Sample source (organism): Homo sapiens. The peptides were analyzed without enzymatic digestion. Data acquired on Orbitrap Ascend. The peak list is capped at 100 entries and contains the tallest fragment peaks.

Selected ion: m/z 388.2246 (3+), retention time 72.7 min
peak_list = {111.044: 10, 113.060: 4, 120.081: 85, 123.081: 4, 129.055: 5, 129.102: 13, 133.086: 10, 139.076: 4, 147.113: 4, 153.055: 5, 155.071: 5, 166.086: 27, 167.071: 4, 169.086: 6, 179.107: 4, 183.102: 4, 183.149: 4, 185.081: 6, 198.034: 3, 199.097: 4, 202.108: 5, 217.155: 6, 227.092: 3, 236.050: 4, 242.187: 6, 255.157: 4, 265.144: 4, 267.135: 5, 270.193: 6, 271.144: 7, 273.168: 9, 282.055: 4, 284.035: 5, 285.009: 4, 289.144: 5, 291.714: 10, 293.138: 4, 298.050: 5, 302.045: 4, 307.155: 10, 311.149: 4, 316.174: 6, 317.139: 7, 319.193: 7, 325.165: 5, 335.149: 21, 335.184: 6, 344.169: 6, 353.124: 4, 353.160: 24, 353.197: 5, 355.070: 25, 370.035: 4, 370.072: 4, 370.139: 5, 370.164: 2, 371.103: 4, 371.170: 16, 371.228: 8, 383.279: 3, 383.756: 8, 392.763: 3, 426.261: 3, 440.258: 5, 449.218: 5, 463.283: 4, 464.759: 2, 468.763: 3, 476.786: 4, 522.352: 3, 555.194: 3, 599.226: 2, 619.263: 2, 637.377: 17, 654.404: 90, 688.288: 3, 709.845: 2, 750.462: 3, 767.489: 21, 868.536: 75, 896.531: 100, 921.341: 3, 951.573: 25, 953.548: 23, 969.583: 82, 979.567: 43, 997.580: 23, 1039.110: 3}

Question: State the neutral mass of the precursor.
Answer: By the relation M = (m/z − 1.00728) × 3, M is 1161.652 Da.

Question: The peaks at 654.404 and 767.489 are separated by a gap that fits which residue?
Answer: The residue mass of leucine or isoleucine (L/I) is 113.084, which matches the gap of 113.085.

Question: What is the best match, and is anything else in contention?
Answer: RILRDIETF, probability 99%

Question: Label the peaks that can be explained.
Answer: {"y1 +F": 166.086, "y2 +T": 267.135, "b2 +RI": 270.193, "b3 +L": 383.279, "b5 +RD": 654.404, "b6 +I": 767.489, "b7 +E": 896.531, "b8 +T": 997.580, "b4-NH3": 522.352, "b5-NH3": 637.377, "b5-NH3²⁺": 319.193, "b6-NH3": 750.462, "b7-NH3²⁺": 440.258, "b8-H2O": 979.567, "a7": 868.536, "a8": 969.583, "imm(F)": 120.081}